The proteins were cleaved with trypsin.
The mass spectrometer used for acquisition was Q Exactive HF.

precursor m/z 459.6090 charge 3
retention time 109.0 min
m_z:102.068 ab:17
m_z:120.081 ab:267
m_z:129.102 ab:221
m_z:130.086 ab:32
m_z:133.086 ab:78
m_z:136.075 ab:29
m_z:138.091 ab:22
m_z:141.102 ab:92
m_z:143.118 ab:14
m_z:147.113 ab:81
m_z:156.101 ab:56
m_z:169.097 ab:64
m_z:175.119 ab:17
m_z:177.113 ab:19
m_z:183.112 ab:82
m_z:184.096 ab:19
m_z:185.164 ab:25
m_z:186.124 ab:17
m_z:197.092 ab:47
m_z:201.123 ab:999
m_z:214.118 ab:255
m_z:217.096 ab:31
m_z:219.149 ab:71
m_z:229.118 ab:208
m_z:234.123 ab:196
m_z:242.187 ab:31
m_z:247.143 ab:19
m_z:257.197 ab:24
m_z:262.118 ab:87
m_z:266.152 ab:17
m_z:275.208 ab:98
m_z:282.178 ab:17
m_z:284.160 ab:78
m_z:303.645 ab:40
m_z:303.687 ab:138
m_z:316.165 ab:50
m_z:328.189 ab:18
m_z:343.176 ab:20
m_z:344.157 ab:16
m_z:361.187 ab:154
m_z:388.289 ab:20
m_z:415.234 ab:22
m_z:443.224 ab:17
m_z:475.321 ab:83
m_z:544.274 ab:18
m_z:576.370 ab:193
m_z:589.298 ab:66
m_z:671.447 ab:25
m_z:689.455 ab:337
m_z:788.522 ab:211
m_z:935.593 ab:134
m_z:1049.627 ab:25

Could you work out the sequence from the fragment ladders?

With a charge of 3+, the precursor at m/z 459.6090 amounts to 1375.805 Da as a neutral molecule.

y series, C-terminal residue first, counted from water plus a proton (19.018):
y1 147.113: +128.095 = K
y2 275.208: +128.095 = K
y3 388.289: +113.081 = L/I
y4 475.321: +87.032 = S
y5 576.370: +101.049 = T
y6 689.455: +113.085 = L/I
y7 788.522: +99.067 = V
y8 935.593: +147.071 = F
y9 1049.627: +114.034 = N
MH+ exceeds the last y ion by 327.19, corresponding to an unassigned stretch

The b-ion series, read from the N-terminus, with a start of 1.007 (one proton):
b2 229.118: +228.111 = a gap (could be D + L/I, or E + V, or M + P, in either order)
b3 328.189: +99.071 = V
b5 589.298: +261.109 = a gap (could be F + N, in either order)

These steps get as far as [228.111 Da]VNFVLTSLKK, leaving the gaps open. Each L may be isoleucine.

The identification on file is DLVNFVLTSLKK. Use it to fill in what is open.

228.111 Da is DL, whose residues add up to 228.111.
Whole peptide: calculated 1375.808 Da, measured 1375.805.

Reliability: very strong, 99%
Peak identities:
120.081 Imm-F
129.102 y1-18
130.086 y1-17
147.113 y1
186.124 int(VN-28)
201.123 a2
214.118 int(VN)
219.149 int(FV-28)
229.118 b2
234.123 int(NF-28)
242.187 int(LK)
247.143 int(FV)
257.197 y2-18
262.118 int(NF)
275.208 y2
328.189 b3
361.187 int(VNF)
388.289 y3
475.321 y4
576.370 y5
589.298 b5
671.447 y6-18
689.455 y6
788.522 y7
935.593 y8
1049.627 y9